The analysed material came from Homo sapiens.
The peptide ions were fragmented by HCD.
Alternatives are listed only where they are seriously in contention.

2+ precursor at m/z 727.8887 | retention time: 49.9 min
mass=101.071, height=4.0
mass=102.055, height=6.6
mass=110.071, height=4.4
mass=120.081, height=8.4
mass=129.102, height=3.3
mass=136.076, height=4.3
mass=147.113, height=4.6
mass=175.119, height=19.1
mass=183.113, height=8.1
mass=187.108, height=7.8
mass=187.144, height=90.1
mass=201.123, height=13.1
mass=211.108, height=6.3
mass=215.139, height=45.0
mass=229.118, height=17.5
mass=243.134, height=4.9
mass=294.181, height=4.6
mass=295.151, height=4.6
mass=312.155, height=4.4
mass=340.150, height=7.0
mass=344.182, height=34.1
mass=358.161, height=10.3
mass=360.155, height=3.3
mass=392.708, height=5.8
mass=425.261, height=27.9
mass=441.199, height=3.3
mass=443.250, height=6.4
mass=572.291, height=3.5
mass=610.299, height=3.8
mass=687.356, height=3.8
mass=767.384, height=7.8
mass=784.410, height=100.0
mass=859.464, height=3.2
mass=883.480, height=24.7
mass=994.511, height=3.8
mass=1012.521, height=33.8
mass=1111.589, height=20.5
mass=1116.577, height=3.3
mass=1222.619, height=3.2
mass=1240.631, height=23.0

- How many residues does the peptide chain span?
  A total of 12 residues.

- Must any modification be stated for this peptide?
  No, there is none to report.

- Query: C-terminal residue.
  R, arginine.

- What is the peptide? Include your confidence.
  TIEVEVPFDLHR [99%]

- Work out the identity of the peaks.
  784.410: y6; 187.144: a2; 215.139: b2; 344.182: b3; 1012.521: y8; 425.261: y3; 883.480: y7; 1240.631: y10; 1111.589: y9; 175.119: y1; 229.118: int EV; 201.123: int EV-CO; 358.161: int EVE; 120.081: F immonium; 767.384: y6-NH3; 340.150: int EVE-H2O; 102.055: E immonium; 443.250: b4; 211.108: int EV-H2O; 392.708: y6²⁺; 243.134: int IE; 295.151: y2-NH3; 110.071: H immonium; 994.511: y8-H2O; 687.356: y5; 610.299: int PFDLH; 572.291: b5; 360.155: int PFD; 1222.619: y10-H2O